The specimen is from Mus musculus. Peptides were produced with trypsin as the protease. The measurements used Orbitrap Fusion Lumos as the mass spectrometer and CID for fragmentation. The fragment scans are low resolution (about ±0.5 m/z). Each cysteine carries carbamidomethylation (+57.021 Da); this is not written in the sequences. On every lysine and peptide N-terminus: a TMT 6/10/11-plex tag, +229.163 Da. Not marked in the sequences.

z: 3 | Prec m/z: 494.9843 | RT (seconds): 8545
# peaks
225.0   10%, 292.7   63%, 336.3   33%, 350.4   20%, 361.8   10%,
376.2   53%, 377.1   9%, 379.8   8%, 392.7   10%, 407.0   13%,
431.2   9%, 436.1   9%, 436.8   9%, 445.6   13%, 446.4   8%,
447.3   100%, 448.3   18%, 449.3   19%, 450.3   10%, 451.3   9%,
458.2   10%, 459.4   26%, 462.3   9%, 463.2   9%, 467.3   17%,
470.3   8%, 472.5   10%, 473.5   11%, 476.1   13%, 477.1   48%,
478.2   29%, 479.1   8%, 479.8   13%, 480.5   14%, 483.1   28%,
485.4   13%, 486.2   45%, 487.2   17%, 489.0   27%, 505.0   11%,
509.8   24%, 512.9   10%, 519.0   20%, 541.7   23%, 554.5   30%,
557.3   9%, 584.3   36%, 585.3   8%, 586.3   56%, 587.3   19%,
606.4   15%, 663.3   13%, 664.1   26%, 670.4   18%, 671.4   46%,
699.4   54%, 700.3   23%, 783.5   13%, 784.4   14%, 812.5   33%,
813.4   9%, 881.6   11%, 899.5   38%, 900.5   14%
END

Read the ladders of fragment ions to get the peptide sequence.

With a charge of 3+, the precursor at m/z 494.9843 amounts to 1481.931 Da as a neutral molecule.

In the y series, reading runs from the C-terminus and begins at water plus a proton (19.018):
y1 376.2: +357.2 = K(+229.16)
y2 447.3: +71.1 = A
y3 584.3: +137.0 = H
y4 671.4: +87.1 = S
y5 784.4: +113.0 = L/I
Beyond the last y ion, up to the whole peptide (MH+): 698.5 = an unresolved gap

b-ion ladder, read starting at the N-terminus, from a single proton (1.007):
b(n) 586.3: +585.3 = an unresolved gap
b(n) 699.4: +113.1 = L/I
b(n) 812.5: +113.1 = L/I
b(n) 899.5: +87.0 = S
Last b ion to MH+ minus water: 565.4 = an unresolved gap

So far the sequence reads (585.3 Da)LLSHAK, with masses in place of the unread parts. Leu and Ile weigh the same, so both are written L.

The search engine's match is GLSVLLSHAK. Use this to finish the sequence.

Gap 585.3 -> (tmt)-GLSV (585.369)
The whole peptide comes to 1481.934 Da, against 1481.931 measured.

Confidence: 0.99
Assignments: 292.7 (y3^2) | 336.3 (y4^2) | 350.4 (b5^2) | 376.2 (y1) | 377.1 (y1+i) | 392.7 (y5^2) | 407.0 (b6^2) | 447.3 (y2) | 448.3 (y2+i) | 449.3 (y6^2) | 470.3 (b3-NH3) | 489.0 (p-H2O^3) | 519.0 (b8^2) | 554.5 (b9^2) | 584.3 (y3) | 585.3 (y3+i) | 586.3 (b4) | 587.3 (b4+i) | 671.4 (y4) | 699.4 (b5) | 700.3 (b5+i) | 784.4 (y5) | 812.5 (b6) | 813.4 (b6+i) | 899.5 (b7) | 900.5 (b7+i)